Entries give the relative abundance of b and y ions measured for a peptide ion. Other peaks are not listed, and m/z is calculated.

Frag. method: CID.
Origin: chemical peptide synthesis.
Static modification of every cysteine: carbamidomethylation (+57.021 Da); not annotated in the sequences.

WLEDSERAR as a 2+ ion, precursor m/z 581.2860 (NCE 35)
• 175.119 — 10.7 y1+
• 246.156 — 18.9 y2+
• 266.154 — 1.3 y4++
• 300.171 — 26.4 b2+
• 309.670 — 100.0 y5++
• 367.183 — 53.6 y6++
• 402.257 — 42.3 y3+
• 429.213 — 8.0 b3+
• 431.704 — 25.2 y7++
• 458.712 — 0.7 b7++
• 488.246 — 20.3 y8++
• 494.230 — 0.5 b8++
• 531.300 — 3.8 y4+
• 544.240 — 26.6 b4+
• 618.332 — 71.5 y5+
• 631.272 — 1.6 b5+
• 733.359 — 13.5 y6+
• 760.315 — 7.0 b6+
• 862.401 — 19.7 y7+
• 916.416 — 14.0 b7+
• 975.485 — 3.9 y8+
• 987.453 — 29.2 b8+

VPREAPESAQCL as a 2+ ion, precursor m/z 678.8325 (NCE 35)
• 292.133 — 54.1 y2+
• 353.230 — 4.8 b3+
• 390.206 — 0.1 b7++
• 420.191 — 21.1 y3+
• 433.722 — 0.4 b8++
• 469.241 — 3.8 b9++
• 482.272 — 8.5 b4+
• 491.228 — 7.1 y4+
• 533.270 — 26.7 b10++
• 553.309 — 90.9 b5+
• 578.260 — 23.4 y5+
• 580.772 — 1.9 y10++
• 613.285 — 99.3 b11++
• 629.298 — 33.7 y11++
• 650.362 — 6.1 b6+
• 707.303 — 2.0 y6+
• 779.405 — 45.8 b7+
• 804.356 — 76.5 y7+
• 866.437 — 22.1 b8+
• 875.393 — 6.5 y8+
• 937.474 — 58.6 b9+
• 1004.435 — 3.6 y9+
• 1065.532 — 100.0 b10+
• 1160.536 — 2.8 y10+
• 1225.563 — 0.5 b11+
• 1257.589 — 0.3 y11+

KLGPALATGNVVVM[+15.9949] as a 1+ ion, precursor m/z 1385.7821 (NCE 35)
• 463.258 — 3.4 y4+
• 467.298 — 5.0 b5+
• 577.301 — 5.8 y5+
• 580.382 — 23.4 b6+
• 634.323 — 6.9 y6+
• 651.419 — 40.3 b7+
• 735.371 — 15.7 y7+
• 752.466 — 26.5 b8+
• 806.408 — 16.5 y8+
• 809.488 — 20.3 b9+
• 919.492 — 9.2 y9+
• 923.531 — 39.0 b10+
• 990.529 — 9.7 y10+
• 1022.599 — 71.7 b11+
• 1087.582 — 27.4 y11+
• 1121.668 — 71.2 b12+
• 1144.603 — 22.1 y12+
• 1220.736 — 100.0 b13+
• 1257.687 — 5.9 y13+

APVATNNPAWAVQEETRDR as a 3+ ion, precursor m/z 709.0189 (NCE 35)
• 268.166 — 6.8 b3+
• 274.151 — 0.8 y4++
• 290.146 — 0.6 y2+
• 338.672 — 0.5 y5++
• 339.203 — 5.4 b4+
• 403.194 — 0.8 y6++
• 440.250 — 2.5 b5+
• 446.247 — 1.1 y3+
• 467.223 — 1.3 y7++
• 547.295 — 2.2 y4+
• 552.276 — 4.4 y9++
• 554.293 — 3.8 b6+
• 645.315 — 6.9 y10++
• 668.336 — 2.5 b7+
• 676.337 — 5.3 y5+
• 680.834 — 10.2 y11++
• 729.360 — 14.9 y12++
• 765.389 — 1.0 b8+
• 786.382 — 10.0 y13++
• 805.380 — 4.1 y6+
• 836.426 — 6.6 b9+
• 843.403 — 27.5 y14++
• 893.927 — 70.2 y15++
• 918.455 — 1.4 b17++
• 929.446 — 100.0 y16++
• 933.438 — 3.2 y7+
• 975.969 — 9.9 b18++
• 978.980 — 61.2 y17++
• 1022.505 — 0.9 b10+
• 1027.506 — 2.1 y18++
• 1032.507 — 1.7 y8+
• 1093.542 — 0.9 b11+
• 1103.544 — 1.2 y9+
• 1192.611 — 0.7 b12+
• 1289.623 — 0.5 y10+
• 1320.670 — 0.1 b13+
• 1578.755 — 0.1 b15+

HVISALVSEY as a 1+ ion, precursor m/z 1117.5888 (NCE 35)
• 311.124 — 0.1 y2+
• 350.219 — 3.4 b3+
• 398.156 — 0.4 y3+
• 437.251 — 2.6 b4+
• 497.224 — 0.7 y4+
• 508.288 — 14.6 b5+
• 610.308 — 0.6 y5+
• 621.372 — 47.8 b6+
• 681.345 — 0.5 y6+
• 720.440 — 100.0 b7+
• 768.377 — 1.7 y7+
• 807.472 — 28.0 b8+
• 881.461 — 4.9 y8+
• 936.515 — 77.5 b9+
• 980.530 — 0.7 y9+

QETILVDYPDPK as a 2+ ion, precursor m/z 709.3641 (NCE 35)
• 244.166 — 46.5 y2+
• 258.108 — 5.5 b2+
• 359.156 — 5.4 b3+
• 359.193 — 5.4 y3+
• 417.206 — 0.3 y7++
• 456.245 — 25.7 y4+
• 472.240 — 5.3 b4+
• 530.290 — 2.4 y9++
• 580.814 — 1.5 y10++
• 585.324 — 7.5 b5+
• 619.309 — 59.3 y5+
• 645.335 — 2.5 y11++
• 684.393 — 8.5 b6+
• 734.336 — 100.0 y6+
• 799.420 — 14.9 b7+
• 833.404 — 85.7 y7+
• 946.488 — 91.1 y8+
• 962.483 — 8.5 b8+
• 1059.536 — 13.1 b9+
• 1059.572 — 13.1 y9+
• 1160.620 — 24.9 y10+
• 1174.563 — 36.0 b10+
• 1271.615 — 1.0 b11+
• 1289.662 — 0.8 y11+

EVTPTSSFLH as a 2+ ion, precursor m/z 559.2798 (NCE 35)
• 156.077 — 0.1 y1+
• 229.118 — 4.7 b2+
• 269.161 — 2.1 y2+
• 330.166 — 6.8 b3+
• 346.174 — 0.2 y6++
• 394.701 — 100.0 y7++
• 416.229 — 6.5 y3+
• 427.219 — 0.1 b4+
• 445.224 — 34.6 y8++
• 494.759 — 0.1 y9++
• 503.261 — 11.1 y4+
• 528.266 — 0.9 b5+
• 590.293 — 12.2 y5+
• 615.298 — 0.6 b6+
• 691.341 — 3.4 y6+
• 702.330 — 0.5 b7+
• 788.394 — 46.6 y7+
• 849.399 — 0.1 b8+
• 889.441 — 16.5 y8+
• 962.483 — 0.6 b9+
• 988.510 — 0.1 y9+

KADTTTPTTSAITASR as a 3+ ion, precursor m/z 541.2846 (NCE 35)
• 158.087 — 1.7 b3++
• 167.098 — 1.0 y3++
• 175.119 — 5.0 y1+
• 200.139 — 8.7 b2+
• 259.134 — 1.5 b5++
• 262.151 — 17.9 y2+
• 274.164 — 11.3 y5++
• 309.658 — 4.3 b6++
• 309.682 — 4.3 y6++
• 315.166 — 4.4 b3+
• 333.188 — 49.0 y3+
• 353.198 — 6.6 y7++
• 358.185 — 4.2 b7++
• 403.722 — 7.6 y8++
• 408.709 — 6.8 b8++
• 416.214 — 7.0 b4+
• 434.236 — 81.8 y4+
• 454.246 — 10.8 y9++
• 459.232 — 10.8 b9++
• 502.748 — 38.5 b10++
• 502.772 — 38.5 y10++
• 517.262 — 19.5 b5+
• 547.320 — 88.8 y5+
• 553.296 — 3.5 y11++
• 594.809 — 100.0 b12++
• 603.820 — 6.3 y12++
• 618.309 — 40.8 b6+
• 618.357 — 40.8 y6+
• 645.333 — 79.0 b13++
• 654.344 — 6.1 y13++
• 680.851 — 21.1 b14++
• 705.389 — 18.9 y7+
• 715.362 — 12.5 b7+
• 724.367 — 14.7 b15++
• 747.376 — 9.5 y15++
• 806.437 — 6.5 y8+
• 816.410 — 5.9 b8+
• 907.484 — 4.3 y9+
• 917.457 — 6.8 b9+
• 1004.490 — 2.6 b10+
• 1004.537 — 2.6 y10+
• 1075.527 — 10.9 b11+
• 1105.585 — 0.1 y11+
• 1188.611 — 0.4 b12+

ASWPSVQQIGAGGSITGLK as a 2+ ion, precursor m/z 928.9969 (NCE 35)
• 260.197 — 0.1 y2+
• 317.218 — 1.4 y3+
• 345.156 — 0.3 b3+
• 402.235 — 0.1 y9++
• 418.266 — 2.5 y4+
• 442.208 — 0.5 b4+
• 487.287 — 0.1 y11++
• 529.241 — 0.4 b5+
• 531.350 — 1.2 y5+
• 551.317 — 0.2 y12++
• 615.346 — 0.4 y13++
• 618.382 — 2.1 y6+
• 628.309 — 2.8 b6+
• 664.880 — 1.2 y14++
• 675.404 — 3.7 y7+
• 708.396 — 0.1 y15++
• 732.425 — 11.7 y8+
• 756.367 — 1.3 b7+
• 756.923 — 100.0 y16++
• 803.462 — 5.6 y9+
• 860.484 — 30.6 y10+
• 884.426 — 3.5 b8+
• 893.478 — 0.7 y18++
• 973.568 — 9.9 y11+
• 997.510 — 7.3 b9+
• 1054.532 — 1.8 b10+
• 1101.626 — 8.4 y12+
• 1125.569 — 3.1 b11+
• 1182.590 — 1.3 b12+
• 1229.685 — 13.6 y13+
• 1239.612 — 0.8 b13+
• 1326.644 — 0.6 b14+
• 1328.753 — 2.5 y14+
• 1415.785 — 1.7 y15+
• 1439.728 — 0.9 b15+
• 1512.838 — 4.7 y16+
• 1540.775 — 1.2 b16+
• 1597.797 — 0.3 b17+
• 1710.881 — 1.4 b18+